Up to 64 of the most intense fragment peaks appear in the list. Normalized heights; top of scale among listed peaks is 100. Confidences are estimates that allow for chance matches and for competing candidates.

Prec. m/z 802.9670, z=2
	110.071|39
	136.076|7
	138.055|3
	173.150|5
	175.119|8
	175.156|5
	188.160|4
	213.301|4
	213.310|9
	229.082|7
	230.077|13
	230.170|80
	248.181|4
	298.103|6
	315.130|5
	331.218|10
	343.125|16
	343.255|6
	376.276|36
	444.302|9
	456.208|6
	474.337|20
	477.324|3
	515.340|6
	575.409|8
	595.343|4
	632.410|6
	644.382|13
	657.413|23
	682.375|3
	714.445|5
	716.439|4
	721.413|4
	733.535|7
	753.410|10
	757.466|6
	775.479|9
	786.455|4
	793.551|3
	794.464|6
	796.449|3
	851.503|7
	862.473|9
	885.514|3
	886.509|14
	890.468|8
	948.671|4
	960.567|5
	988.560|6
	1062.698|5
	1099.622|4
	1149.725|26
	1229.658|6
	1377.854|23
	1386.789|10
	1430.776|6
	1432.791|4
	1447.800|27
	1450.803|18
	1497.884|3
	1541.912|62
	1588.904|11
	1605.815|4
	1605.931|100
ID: [Acetyl]-ADNLSDTLK[TMT6plex]K[TMT6plex]
Conf.: very high, 99%
Elemental formula: C64[13C]8H123N15[15N]2O23 | Explained intensity: 24% | Backbone bonds with an ion: 6 of 9 | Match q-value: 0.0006 | Measured neutral mass: 1603.919 Da | Residues whose order the peaks leave open: A1-D2, D6-L8
What each peak is:
mz,ion
229.082,b_2
230.170,whole tag
315.130,a_3
343.125,b_3
376.276,y_1
456.208,b_4
733.535,y_2
1062.698,y_5
1149.725,y_6
1229.658,b_9

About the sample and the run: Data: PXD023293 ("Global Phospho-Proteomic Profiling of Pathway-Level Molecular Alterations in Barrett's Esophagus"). Taxon: Homo sapiens. Protein cleavage by trypsin. What were the spectra measured on? Q Exactive HF-X. Peaks come from MaxQuant's processed lists, in which most multiply charged fragments are given as 1+.